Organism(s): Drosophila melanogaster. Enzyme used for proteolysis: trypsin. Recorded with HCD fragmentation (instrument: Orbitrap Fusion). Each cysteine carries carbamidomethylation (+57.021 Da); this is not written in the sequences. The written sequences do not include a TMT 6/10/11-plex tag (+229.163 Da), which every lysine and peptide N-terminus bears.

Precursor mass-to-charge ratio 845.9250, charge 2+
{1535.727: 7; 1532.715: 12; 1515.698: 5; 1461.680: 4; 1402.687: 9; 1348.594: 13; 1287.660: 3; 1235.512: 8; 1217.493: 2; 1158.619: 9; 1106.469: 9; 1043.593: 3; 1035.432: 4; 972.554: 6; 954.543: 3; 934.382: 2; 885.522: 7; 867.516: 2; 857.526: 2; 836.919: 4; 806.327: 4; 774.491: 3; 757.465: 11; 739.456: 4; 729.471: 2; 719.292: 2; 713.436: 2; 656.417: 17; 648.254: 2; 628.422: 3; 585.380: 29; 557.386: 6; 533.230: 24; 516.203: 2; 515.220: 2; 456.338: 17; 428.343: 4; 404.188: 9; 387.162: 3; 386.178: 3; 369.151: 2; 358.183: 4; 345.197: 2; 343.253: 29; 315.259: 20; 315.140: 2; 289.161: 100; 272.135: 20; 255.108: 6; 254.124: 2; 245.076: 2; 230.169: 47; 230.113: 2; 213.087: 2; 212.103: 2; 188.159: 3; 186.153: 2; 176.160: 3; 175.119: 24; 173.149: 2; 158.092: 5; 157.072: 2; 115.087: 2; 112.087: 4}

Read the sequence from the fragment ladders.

The precursor ion (m/z 845.9250, charge 2+) has a neutral mass of 1689.835 Da.

Stepping through the y ions from the C-terminus, beginning from water plus a proton (19.018):
y1 175.119: +156.101 = R
y2 289.161: +114.042 = N
y3 404.188: +115.027 = perhaps D
y4 533.230: +129.042 = E
y5 648.254: +115.024 = D
y6 719.292: +71.038 = A
y7 806.327: +87.035 = S
y8 934.382: +128.055 = Q
y9 1035.432: +101.050 = T
y10 1106.469: +71.037 = A
y11 1235.512: +129.043 = E
y12 1348.594: +113.082 = L/I
Delta mass, final y ion to intact peptide (MH+): 342.25 = L/I with the terminal +229.16

Take a proton (1.007) as the start and read the b series from the N-terminus:
b1 343.253: +342.246 = L/I with the terminal +229.16
b2 456.338: +113.085 = L/I
b3 585.380: +129.042 = E
b4 656.417: +71.037 = A
b5 757.465: +101.048 = T
b6 885.522: +128.057 = Q
b7 972.554: +87.032 = S
b8 1043.593: +71.039 = A
b9 1158.619: +115.026 = D
b10 1287.660: +129.041 = E
b11 1402.687: +115.027 = perhaps D
How far from the last b ion to MH+ minus water? 270.15 = a gap consistent with N + R

From these steps alone: LLEATQSADE<115.027>NR. Each L may be isoleucine.

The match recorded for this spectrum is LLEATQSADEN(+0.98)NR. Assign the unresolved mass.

Gap 115.027 -> N(+0.98) (115.027)
The whole peptide comes to 1689.837 Da, against 1689.835 measured.

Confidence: firm, 99%
Fragment annotation: 112.09 is R-NH3 immonium, 158.09 is y1-NH3, 175.12 is y1, 212.10 is int. TQ-H2O, 230.11 is int. TQ, 230.17 is intact tag, 245.08 is int. DE, 272.14 is y2-NH3, 289.16 is y2, 315.26 is a1, 343.25 is b1, 386.18 is y3-H2O, 387.16 is y3-NH3, 404.19 is y3, 428.34 is a2, 456.34 is b2, 515.22 is y4-H2O, 516.20 is y4-NH3, 533.23 is y4, 557.39 is a3, 585.38 is b3, 628.42 is a4, 648.25 is y5, 656.42 is b4, 719.29 is y6, 729.47 is a5, 739.46 is b5-H2O, 757.47 is b5, 806.33 is y7, 836.92 is precursor-H2O++, 857.53 is a6, 867.52 is b6-H2O, 885.52 is b6, 934.38 is y8, 954.54 is b7-H2O, 972.55 is b7, 1035.43 is y9, 1043.59 is b8, 1106.47 is y10, 1158.62 is b9, 1217.49 is y11-H2O, 1235.51 is y11, 1287.66 is b10, 1348.59 is y12, 1402.69 is b11